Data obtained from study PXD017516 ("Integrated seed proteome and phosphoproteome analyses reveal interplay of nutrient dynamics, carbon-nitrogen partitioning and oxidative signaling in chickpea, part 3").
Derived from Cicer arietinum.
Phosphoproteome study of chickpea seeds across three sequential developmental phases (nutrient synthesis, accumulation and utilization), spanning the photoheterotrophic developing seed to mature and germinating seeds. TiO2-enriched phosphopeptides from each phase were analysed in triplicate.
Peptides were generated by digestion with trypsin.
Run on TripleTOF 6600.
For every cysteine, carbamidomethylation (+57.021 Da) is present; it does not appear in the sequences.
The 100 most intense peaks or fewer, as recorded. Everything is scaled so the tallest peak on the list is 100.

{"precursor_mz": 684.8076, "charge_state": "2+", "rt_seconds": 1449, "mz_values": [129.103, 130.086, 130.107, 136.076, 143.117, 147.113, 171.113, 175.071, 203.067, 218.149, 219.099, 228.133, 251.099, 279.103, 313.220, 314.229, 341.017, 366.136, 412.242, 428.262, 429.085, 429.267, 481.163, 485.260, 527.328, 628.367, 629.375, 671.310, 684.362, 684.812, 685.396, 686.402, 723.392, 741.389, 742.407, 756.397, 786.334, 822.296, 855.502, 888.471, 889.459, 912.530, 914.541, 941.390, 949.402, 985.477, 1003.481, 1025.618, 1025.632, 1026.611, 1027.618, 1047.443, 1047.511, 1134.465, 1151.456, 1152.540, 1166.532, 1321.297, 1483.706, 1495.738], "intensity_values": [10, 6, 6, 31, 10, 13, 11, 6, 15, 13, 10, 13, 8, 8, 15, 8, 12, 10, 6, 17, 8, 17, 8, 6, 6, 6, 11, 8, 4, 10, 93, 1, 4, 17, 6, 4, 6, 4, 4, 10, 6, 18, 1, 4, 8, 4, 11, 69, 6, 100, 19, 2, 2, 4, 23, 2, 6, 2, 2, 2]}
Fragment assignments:
m/z 129.103: y1-H2O
m/z 130.086: y1-NH3
m/z 136.076: immonium Y
m/z 147.113: y1
m/z 175.071: a2
m/z 203.067: b2
m/z 218.149: y2
m/z 366.136: b3
m/z 481.163: b4
m/z 684.812: precursor(2+)
m/z 723.392: y7-H2O
m/z 741.389: y7
m/z 822.296: b7
m/z 888.471: y8
m/z 985.477: y9-H2O
m/z 1003.481: y9
m/z 1151.456: b10
m/z 1166.532: y10
Putative IDs:
* SDYDFGHTLDAK	very strong, 99%
Molecular formula: C60H85N15O22; Calculated monoisotopic mass: 1367.5994 Da; Mass error: +0.9 ppm; Explained intensity: 27%; Bond coverage: 7 of 11; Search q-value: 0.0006